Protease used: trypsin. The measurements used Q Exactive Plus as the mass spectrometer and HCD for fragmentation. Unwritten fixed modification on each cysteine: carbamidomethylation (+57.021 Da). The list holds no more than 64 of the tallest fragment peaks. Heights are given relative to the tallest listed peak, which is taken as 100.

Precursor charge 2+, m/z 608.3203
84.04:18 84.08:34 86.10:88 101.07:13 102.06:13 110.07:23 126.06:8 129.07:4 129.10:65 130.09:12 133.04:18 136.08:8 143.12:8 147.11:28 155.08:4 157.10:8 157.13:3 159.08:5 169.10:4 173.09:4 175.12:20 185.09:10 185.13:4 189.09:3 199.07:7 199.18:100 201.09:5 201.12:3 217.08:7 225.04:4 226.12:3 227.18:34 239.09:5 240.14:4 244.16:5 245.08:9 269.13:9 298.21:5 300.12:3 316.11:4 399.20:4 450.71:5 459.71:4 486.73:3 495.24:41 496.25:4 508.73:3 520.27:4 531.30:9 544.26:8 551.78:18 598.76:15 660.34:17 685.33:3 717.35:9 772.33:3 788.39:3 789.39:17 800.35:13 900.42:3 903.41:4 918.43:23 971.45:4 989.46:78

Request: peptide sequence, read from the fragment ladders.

The 2+ precursor at m/z 608.3203 corresponds to a neutral mass of 1214.626 Da.

y-ion ladder, read starting at the C-terminus, from H2O plus a proton (19.018):
y1 175.12: +156.10 = R
y 531.30: +356.18 = residues not identified by this step
y 660.34: +129.04 = E
y 789.39: +129.05 = E
y 918.43: +129.04 = E
y 989.46: +71.03 = A
Whole peptide (MH+) minus the last y ion: 226.17 = perhaps L/I + L/I

b ions read from the N-terminal end; the starting point is a proton (1.007):
b2 227.18: +226.17 = perhaps L/I + L/I
b3 298.21: +71.03 = A
b 685.33: +387.12 = residues not identified by this step

Combined: (226.17 Da)AEEE(356.18 Da)R. These steps give only the mass of each gap.

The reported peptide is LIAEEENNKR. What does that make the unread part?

Gap 226.17 -> LI (226.168)
Gap 356.18 -> NNK (356.181)
The peptide's calculated mass is 1214.626 Da.

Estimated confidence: 0.99
Fragment annotation: 199.18 a2 | 86.10 Imm-L/I | 989.46 y8 | 495.24 y8++ | 84.08 Imm-K-NH3 | 227.18 b2 | 918.43 y7 | 175.12 y1 | 551.78 y9++ | 84.04 Imm-E-H2O | 789.39 y6 | 660.34 y5 | 102.06 Imm-E | 531.30 y4 | 201.09 int AE | 298.21 b3 | 450.71 y7-H2O++ | 173.09 int AE-CO | 185.13 int IA | 459.71 y7++ | 971.45 y8-H2O | 685.33 b6 | 900.42 y7-H2O | 157.13 int IA-CO